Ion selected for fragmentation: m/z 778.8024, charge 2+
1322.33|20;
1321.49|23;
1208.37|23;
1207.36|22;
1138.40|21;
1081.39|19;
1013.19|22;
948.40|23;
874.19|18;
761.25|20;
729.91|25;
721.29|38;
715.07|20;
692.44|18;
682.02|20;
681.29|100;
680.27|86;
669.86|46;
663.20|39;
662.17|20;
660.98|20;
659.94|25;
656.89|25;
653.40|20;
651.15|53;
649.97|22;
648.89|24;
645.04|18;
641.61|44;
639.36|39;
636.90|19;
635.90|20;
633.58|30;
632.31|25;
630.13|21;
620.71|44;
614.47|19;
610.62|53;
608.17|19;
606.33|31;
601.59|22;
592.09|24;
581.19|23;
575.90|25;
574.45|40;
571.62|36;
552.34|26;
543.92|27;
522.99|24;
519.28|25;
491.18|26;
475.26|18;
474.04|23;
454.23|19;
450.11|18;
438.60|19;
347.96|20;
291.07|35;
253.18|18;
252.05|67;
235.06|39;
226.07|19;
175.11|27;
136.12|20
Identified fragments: y1 at 175.11 | b2-NH3 at 235.06 | b2 at 252.05 | y9²⁺ at 454.23 | y5 at 491.18 | b6-H3PO4 at 552.34 | y6 at 606.33 | b6-H2O or b13-H2O²⁺ at 632.31 | b7-H3PO4 at 639.36 | y13²⁺ at 653.40 | y7 at 721.29 | p-H3PO4²⁺ at 729.91 | y11 at 1081.39 | y12 at 1138.40 | y14-H3PO4 at 1321.49 | y14-H3PO4 M+1 at 1322.33
Peptide candidates: {"HNS(+79.97)GSSSVDDSGATR": 0.80, "HNSGS(+79.97)SSVDDSGATR": 0.05, "HNSGSS(+79.97)SVDDSGATR": 0.05}
The peaks do not settle the modification site.
Protein: E3 ubiquitin-protein ligase RNF19A (Rnf19a, P50636); Taxon: Mus musculus

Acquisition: The sample was taken from Mus musculus. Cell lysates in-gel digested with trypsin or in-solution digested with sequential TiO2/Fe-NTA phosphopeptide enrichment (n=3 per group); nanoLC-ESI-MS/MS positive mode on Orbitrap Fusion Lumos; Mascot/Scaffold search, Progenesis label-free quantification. Measured on Orbitrap Fusion Lumos. Low-resolution MS/MS; allow 0.5 m/z on fragment masses.